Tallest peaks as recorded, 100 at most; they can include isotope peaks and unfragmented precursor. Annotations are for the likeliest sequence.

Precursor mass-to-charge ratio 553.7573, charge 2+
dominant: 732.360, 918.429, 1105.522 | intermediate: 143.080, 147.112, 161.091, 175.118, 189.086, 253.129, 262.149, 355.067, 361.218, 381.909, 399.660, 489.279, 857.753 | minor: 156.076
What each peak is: 175.12 [y1]; 262.15 [y2]; 361.22 [y3]; 489.28 [y4]; 732.36 [y6]; 918.43 [y8]; 189.09 [b2]; 161.09 [a2]
Putative IDs: {"STGENEQVSR": "99%"}
Chemical formula: C42H71N15O20
Theoretical neutral mass: 1105.5000 Da
Intensity explained: 53%
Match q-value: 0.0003
Organism: Homo sapiens

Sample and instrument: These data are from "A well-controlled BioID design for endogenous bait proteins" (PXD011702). The sample material stems from Homo sapiens. The sample: strain: HCT116; material: cells; treatment: doxorubicin and biotin; dose: doxorubicin 1 µM; biotin 50 µM; time: 24 h; medium: McCoy's 5A with dialyzed FBS; extract: streptavidin enrichment of biotinylated proteins. Digested with trypsin. The instrument used was Q Exactive. Multiply charged fragments may be listed at their singly charged m/z, since the data were charge-deconvoluted.